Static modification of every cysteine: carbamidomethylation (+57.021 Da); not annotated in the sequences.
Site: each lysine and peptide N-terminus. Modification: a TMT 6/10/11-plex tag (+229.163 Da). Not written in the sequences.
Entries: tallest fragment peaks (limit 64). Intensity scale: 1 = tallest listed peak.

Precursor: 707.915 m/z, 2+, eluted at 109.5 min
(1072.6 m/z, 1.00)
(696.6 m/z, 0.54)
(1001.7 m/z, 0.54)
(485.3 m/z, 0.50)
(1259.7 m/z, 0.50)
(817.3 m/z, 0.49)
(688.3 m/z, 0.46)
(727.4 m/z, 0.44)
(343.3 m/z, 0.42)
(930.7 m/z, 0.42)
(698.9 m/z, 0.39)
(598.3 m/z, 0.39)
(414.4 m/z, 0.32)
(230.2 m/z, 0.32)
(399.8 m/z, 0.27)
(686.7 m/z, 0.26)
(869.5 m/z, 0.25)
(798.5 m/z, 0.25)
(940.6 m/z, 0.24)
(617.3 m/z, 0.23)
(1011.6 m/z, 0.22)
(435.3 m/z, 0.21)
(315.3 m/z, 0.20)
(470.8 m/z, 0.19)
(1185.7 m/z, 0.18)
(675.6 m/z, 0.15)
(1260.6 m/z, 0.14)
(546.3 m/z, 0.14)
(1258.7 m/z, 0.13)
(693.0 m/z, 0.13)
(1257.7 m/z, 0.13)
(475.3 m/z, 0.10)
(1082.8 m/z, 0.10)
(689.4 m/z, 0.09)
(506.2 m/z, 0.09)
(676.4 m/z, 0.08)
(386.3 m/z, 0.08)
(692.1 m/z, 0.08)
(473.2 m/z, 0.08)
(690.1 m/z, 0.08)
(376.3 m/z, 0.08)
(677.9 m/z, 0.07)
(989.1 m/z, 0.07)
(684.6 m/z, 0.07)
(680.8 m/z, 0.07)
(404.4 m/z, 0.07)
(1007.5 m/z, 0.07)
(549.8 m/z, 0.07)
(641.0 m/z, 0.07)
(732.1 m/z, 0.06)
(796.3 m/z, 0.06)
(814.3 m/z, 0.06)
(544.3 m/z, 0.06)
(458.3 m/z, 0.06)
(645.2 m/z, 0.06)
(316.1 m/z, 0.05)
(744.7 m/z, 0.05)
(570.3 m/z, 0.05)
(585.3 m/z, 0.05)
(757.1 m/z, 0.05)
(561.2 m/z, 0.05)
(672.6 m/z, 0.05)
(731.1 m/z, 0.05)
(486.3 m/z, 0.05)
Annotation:
315.3,a1
343.3,b1
386.3,a2
404.4,y4
414.4,b2
458.3,y5-NH3
475.3,y5
485.3,b3
486.3,b3 M+1
546.3,y6
570.3,a4
598.3,b4
617.3,y7
688.3,y8
689.4,y8 M+1
698.9,prec-H2O^2
727.4,b5
798.5,b6
817.3,y9
869.5,b7
930.7,y10
940.6,b8
1001.7,y11
1011.6,b9
1072.6,y12
1082.8,b10
Proposed sequence: LAALEAAAAASAR
Chance of being right: 99%
Calculated mass: 1413.8143 Da | Explained intensity: 61% | Bond coverage: 10 of 12 | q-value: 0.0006 | Protein: Uncharacterized protein (PAPYR_9174, A0ABQ8UBL5) | Residues: 342-354 | Protein's organism: Paratrimastix pyriformis | Residues whose order the peaks leave open: S11-R13

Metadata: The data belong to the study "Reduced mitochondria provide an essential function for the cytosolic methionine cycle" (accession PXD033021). Species: Paratrimastix pyriformis. Protease used: trypsin. Mass spectrometer: Orbitrap Fusion. Fragmentation method: CID. MS2 resolution: low (0.5 m/z tolerance).